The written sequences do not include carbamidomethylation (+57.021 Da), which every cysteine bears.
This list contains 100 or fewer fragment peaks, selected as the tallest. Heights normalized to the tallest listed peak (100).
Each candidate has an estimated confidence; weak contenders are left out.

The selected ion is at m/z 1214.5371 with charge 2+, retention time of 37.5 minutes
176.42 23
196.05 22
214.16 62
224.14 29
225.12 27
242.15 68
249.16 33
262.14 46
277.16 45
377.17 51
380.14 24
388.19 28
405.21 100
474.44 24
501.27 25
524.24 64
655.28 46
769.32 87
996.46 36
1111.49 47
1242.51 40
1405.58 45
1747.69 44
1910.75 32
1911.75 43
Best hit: QLYLYNNNYMDNINMFDDK (near certain)
Chemical formula: C107H154N26O35S2 | Calculated monoisotopic mass: 2427.0511 Da | Matched intensity: 91% | Precursor neutral mass: 2427.060 Da | Stretches of unproven order: Q1-L2, N12-I13, D18-K19
Peak assignments: b_3 = 405.21, y_6 = 769.32, b_2 = 242.15, y_4 = 524.24, a_2 = 214.16, y_3 = 377.17, y_9 = 1111.49, y_2 = 262.14, y_5 = 655.28, int LY = 277.16, y_11 = 1405.58, y_14 = 1747.69, y_15 13C = 1911.75, y_10 = 1242.51, y_8 = 996.46, int LY-CO = 249.16, y_15 = 1910.75, b_2-H2O = 224.14, b_3-NH3 = 388.19, b_2-NH3 = 225.12, b_4-NH3 = 501.27

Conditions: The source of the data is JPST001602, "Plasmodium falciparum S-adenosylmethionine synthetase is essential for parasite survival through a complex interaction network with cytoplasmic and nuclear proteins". Sample details: organism: Plasmodium falciparum; strain: NF54; extract: streptavidin pull-down of biotinylated proteins; method: nanoLC-MS/MS Orbitrap Exploris 480 DDA positive mode. Cleavage enzyme: trypsin. Dissociation method: HCD.